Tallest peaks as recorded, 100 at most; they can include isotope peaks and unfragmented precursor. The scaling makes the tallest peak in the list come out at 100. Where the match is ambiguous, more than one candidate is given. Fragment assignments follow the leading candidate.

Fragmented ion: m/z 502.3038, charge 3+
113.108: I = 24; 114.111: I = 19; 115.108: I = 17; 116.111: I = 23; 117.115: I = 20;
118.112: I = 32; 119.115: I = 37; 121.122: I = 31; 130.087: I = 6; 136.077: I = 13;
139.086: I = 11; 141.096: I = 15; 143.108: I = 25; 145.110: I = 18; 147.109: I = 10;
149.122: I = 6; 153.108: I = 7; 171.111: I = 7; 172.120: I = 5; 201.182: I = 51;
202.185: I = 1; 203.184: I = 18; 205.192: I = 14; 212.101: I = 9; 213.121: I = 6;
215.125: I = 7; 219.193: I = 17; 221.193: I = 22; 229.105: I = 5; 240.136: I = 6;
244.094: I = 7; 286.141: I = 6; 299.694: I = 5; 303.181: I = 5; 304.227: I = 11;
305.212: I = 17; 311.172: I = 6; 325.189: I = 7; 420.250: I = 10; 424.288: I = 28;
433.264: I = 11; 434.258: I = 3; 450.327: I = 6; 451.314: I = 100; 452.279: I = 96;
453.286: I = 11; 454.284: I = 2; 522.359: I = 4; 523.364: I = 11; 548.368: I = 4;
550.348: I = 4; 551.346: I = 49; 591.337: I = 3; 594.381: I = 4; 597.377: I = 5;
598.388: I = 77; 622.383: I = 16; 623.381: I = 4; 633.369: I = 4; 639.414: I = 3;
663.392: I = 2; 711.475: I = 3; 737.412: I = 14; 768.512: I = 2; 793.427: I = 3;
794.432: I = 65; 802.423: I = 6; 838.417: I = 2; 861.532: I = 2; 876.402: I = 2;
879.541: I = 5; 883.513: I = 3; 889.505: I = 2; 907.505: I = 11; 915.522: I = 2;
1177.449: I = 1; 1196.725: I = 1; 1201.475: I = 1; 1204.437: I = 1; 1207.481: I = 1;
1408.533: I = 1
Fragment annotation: 451.31 -> y1, 598.39 -> y2, 299.69 -> y2++, 711.48 -> y3, 883.51 -> y5, 452.28 -> b1, 551.35 -> b2, 622.38 -> b3, 737.41 -> b4, 794.43 -> b5, 907.51 -> b6, 889.51 -> b6-H2O, 424.29 -> a1, 594.38 -> a3, 171.11 -> internal-VA, 305.21 -> tag ion, 113.11 -> reporter, 114.11 -> reporter, 115.11 -> reporter, 116.11 -> reporter, 117.12 -> reporter, 118.11 -> reporter, 119.12 -> reporter, 121.12 -> reporter, 453.29 -> b1 isotope, 623.38 -> b3 isotope
Leading candidate: [iTRAQ8plex]-FVADGIFK[iTRAQ8plex] (confidence 99%)
Calculated mass: 1503.8911 Da
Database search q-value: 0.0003
Organism: Homo sapiens

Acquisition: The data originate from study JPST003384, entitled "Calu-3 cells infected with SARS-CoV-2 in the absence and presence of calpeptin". The biological material was derived from Homo sapiens. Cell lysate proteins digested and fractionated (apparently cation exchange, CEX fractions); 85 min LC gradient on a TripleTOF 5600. Conditions of this sample: strain: Calu-3; material: cells. Protease for the digest: trypsin. Tandem mass spectra were obtained on TripleTOF 5600.